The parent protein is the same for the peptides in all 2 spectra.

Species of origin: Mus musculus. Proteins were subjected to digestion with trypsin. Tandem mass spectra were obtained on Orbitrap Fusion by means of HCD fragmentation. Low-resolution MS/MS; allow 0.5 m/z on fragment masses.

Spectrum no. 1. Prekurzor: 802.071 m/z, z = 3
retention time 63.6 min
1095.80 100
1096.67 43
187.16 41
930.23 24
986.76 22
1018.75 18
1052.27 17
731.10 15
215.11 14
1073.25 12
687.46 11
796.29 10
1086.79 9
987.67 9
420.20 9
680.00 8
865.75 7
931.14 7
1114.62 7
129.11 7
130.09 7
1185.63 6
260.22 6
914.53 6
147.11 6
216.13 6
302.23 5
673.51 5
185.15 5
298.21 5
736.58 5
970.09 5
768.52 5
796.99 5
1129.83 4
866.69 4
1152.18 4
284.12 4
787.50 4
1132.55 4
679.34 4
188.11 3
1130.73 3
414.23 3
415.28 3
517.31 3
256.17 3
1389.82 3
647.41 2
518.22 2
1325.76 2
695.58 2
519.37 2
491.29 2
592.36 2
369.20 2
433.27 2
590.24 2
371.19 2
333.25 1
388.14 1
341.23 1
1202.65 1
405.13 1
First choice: TLSMIEEEIRAAQEREEELK - 0.99
Explained peaks: y1 +K 147.11 | y2 +L 260.22 | y5 +EEE 647.41 | y11(2+) 680.00 | y12(2+) +I 736.58 | y14(2+) +EE 865.75 | y15(2+) +E 930.23 | y16(2+) +I 986.76 | y17(2+) +M 1052.27 | y18(2+) +S 1095.80 | y18(3+) 731.10 | y19(2+) +L 1152.18 | y19(3+) 768.52 | b2 +TL 215.11 | b3 +S 302.23 | b4 +M 433.27 | b18(2+) 1073.25 | b19(2+) +L 1129.83 | y1-18 129.11 | y7-18 914.53 | y9-17 1114.62 | y18-18(2+) 1086.79 | b3-18 284.12 | a2 187.16 | prec-18(3+) 796.29

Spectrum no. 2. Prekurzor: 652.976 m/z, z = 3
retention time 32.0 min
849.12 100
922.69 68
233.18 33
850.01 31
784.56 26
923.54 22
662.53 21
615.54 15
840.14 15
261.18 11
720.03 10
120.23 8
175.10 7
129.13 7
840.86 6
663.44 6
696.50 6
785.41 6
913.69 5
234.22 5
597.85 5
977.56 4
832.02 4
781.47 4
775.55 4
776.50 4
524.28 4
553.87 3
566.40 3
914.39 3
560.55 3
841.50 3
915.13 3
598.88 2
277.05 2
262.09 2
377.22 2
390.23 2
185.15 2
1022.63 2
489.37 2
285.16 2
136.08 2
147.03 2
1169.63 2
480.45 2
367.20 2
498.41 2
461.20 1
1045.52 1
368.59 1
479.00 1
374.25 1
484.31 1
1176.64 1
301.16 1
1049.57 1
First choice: LFEEDEREKEQFCVR - 0.99
Explained peaks: y1 +R 175.10 | y3 +CV 377.22 | y4 +F 524.28 | y6 +EQ 781.47 | y9(2+) +REK 597.85 | y10(2+) +E 662.53 | y11(2+) +D 720.03 | y12(2+) +E 784.56 | y13(2+) +E 849.12 | y13(3+) 566.40 | y14(2+) +F 922.69 | y14(3+) 615.54 | b2 +LF 261.18 | b3 +E 390.23 | y12-18(2+) 775.55 | y13-18(2+) 840.14 | a2 233.18 | immonium F 120.23

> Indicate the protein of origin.
PALM2-AKAP2 fusion protein (Pakap, O54931).

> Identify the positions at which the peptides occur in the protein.
LFEEDEREKEQFCVR (389-403), TLSMIEEEIRAAQEREEELK (934-953).

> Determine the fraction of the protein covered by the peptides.
35 of its 1089 residues (3%).